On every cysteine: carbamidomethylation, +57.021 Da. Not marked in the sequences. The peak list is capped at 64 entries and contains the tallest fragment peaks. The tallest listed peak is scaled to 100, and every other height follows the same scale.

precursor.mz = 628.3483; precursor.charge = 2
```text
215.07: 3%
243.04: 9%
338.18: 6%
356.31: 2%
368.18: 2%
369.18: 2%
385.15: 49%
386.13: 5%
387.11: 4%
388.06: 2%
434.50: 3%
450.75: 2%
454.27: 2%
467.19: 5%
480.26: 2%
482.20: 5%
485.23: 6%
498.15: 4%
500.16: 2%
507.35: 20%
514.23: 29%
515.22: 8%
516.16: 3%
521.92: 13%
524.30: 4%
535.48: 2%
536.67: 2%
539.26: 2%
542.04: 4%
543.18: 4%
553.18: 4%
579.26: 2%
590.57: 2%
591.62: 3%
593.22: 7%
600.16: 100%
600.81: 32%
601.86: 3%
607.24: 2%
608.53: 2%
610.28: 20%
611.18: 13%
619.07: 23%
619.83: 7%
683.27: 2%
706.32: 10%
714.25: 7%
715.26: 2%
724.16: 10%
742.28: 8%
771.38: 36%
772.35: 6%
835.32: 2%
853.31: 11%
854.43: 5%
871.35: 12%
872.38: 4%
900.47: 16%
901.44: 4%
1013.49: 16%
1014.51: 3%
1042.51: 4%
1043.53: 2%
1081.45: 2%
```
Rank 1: EILEGSLEPLR 0.99
Modified residues: none | Precursor error: +0.1 ppm | Share of listed intensity explained: 52% | Backbone bonds with an ion: 6 of 10 | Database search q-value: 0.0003 | Observed mass: 1254.682 Da | Order not shown by the fragments: E1-I2, G5-L7, P9-L10
Fragment ions: 385.15 -> y3; 514.23 -> y4; 771.38 -> y7; 900.47 -> y8; 450.75 -> y8^2+; 1013.49 -> y9; 507.35 -> y9^2+; 243.04 -> b2; 485.23 -> b4; 742.28 -> b7; 871.35 -> b8; 1081.45 -> b10; 368.18 -> y3-NH3; 610.28 -> y5-NH3; 338.18 -> b3-H2O; 467.19 -> b4-H2O; 853.31 -> b8-H2O; 215.07 -> a2; 619.07 -> parent-H2O^2+; 515.22 -> y4 isotope; 772.35 -> y7 isotope; 854.43 -> b8-H2O isotope; 872.38 -> b8 isotope; 901.44 -> y8 isotope; 1014.51 -> y9 isotope

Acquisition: Experimental condition: run type: standard; material: synthetic tryptic peptide pool. The spectra come from Orbitrap Fusion ETD, and fragmentation was by CID. Expect fragment mass errors of up to 0.5 m/z. The sample consists of synthetic peptides.